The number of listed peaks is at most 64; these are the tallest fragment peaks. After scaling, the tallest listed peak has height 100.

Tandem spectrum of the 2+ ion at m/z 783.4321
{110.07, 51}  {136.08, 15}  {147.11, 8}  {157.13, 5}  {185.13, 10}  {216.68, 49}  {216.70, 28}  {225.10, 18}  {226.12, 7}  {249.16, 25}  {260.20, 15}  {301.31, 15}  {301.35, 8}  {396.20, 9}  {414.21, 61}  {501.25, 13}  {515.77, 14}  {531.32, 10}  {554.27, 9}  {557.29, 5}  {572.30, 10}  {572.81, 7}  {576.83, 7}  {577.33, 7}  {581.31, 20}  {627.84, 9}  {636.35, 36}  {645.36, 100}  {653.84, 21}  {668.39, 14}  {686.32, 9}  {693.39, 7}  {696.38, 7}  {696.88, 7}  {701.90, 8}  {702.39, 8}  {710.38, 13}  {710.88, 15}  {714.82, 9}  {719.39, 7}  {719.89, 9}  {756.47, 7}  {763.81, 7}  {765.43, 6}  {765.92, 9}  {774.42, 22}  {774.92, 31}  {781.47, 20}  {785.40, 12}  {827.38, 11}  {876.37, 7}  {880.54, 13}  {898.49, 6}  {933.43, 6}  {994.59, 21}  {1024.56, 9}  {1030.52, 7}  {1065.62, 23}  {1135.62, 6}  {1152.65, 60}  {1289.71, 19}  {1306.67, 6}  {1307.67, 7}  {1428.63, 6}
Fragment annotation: y1 +K 147.11, y2 +L 260.20, y4 +RD 531.32, y5 +H 668.39, y6 +L 781.47, y7 +V 880.54, y8 +N 994.59, y9 +A 1065.62, y10 +S 1152.65, y10 2+ 576.83, y11 +H 1289.71, y11 2+ 645.36, y12 2+ +I 701.90, b3 +YIH 414.21, b4 +S 501.25, b6 +AN 686.32, b7 +V 785.40, b8 +L 898.49, b11 +HRD 1306.67, b11 2+ 653.84, b12 2+ +L 710.38, y10-NH3 1135.62, y11-H2O 2+ 636.35, y12-NH3 2+ 693.39, b3-H2O 396.20, b5-H2O 554.27, a2 249.16, prec-H2O 2+ 774.42, prec-NH3 2+ 774.92, internal HS 225.10, imm. H 110.07, imm. Y 136.08, y10 2+ isotope 577.33, b12 2+ isotope 710.88, b11 isotope 1307.67
Potential peptides:
1. YIHSANVLHRDLK, probability 0.99
Formula: C70H112N22O19; Calculated mass: 1564.8474 Da; Mass error: +1.4 ppm; Explained intensity: 70%; Cleavages seen: 11 of 12; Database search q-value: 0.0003; Neutral mass: 1564.850 Da

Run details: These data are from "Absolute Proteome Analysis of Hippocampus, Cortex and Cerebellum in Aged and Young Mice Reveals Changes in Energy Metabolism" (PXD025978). The biological source of the sample is Mus musculus. Conditions of this sample: strain: C57BL/10J; extract: SDS lysate, MED FASP LysC and trypsin digest. Enzyme: trypsin. Instrument: Q Exactive HF; fragmentation: HCD.